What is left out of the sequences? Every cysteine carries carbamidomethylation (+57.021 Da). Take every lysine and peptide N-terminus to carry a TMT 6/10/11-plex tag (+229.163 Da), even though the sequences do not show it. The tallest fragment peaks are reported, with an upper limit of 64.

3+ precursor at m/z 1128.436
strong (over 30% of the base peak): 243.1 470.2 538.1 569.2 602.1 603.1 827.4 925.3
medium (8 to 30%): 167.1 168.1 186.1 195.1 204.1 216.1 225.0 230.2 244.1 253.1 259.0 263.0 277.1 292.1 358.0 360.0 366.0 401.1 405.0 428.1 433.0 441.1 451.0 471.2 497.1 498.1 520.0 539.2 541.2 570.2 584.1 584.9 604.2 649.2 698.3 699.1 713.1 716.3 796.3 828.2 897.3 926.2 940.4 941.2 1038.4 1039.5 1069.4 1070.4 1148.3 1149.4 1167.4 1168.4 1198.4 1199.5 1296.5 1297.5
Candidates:
  GNS(+79.97)VEELEEM(+15.99)DSQDAEM(+15.99)TNTTEPM(+15.99)DHS, high, 99%
Chemical formula: C126[13C]4H205N33[15N]O63PS3 | Calculated monoisotopic mass: 3382.2887 Da | Share of listed intensity explained: 56% | Backbone bonds with an ion: 11 of 26 | Protein: Deubiquitinating protein VCPIP1 (VCPIP1, Q96JH7) | Location: 1196-1222 | Stretches of unproven order: G1-N2, S3-E5, M10-M17, T18-E22, H26-S27
Peak identities: 243.1 [y2], 358.0 [y3], 253.1 [y4²⁺], 602.1 [y5], 1148.3 [y10], 401.1 [b2], 796.3 [b5], 925.3 [b6], 1038.4 [b7], 1167.4 [b8], 1296.5 [b9], 225.0 [y2-H2O], 713.1 [y6-H2O], 470.2 [b3-H3PO4], 569.2 [b4-H3PO4], 649.2 [b4-H2O], 698.3 [b5-H3PO4], 827.4 [b6-H3PO4], 940.4 [b7-H3PO4], 1198.4 [b9-H3PO4], 897.3 [a6], 584.1 [y5-H2O or b8²⁺], 1069.4 [b17-H3PO4²⁺ or b8-H3PO4], 570.2 [b4-H3PO4 isotope], 603.1 [y5 isotope], 699.1 [b5-H3PO4 isotope], 828.2 [b6-H3PO4 isotope], 926.2 [b6 isotope], 1039.5 [b7 isotope], 1149.4 [y10 isotope]

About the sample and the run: Sample from Homo sapiens. Sample conditions: material: liver biopsy; clinical group: chronic hepatitis C virus infection; treatment: before and after direct-acting antiviral therapy mixed in TMT plex. The instrument was Orbitrap Fusion. The fragment scans are low resolution (about ±0.5 m/z).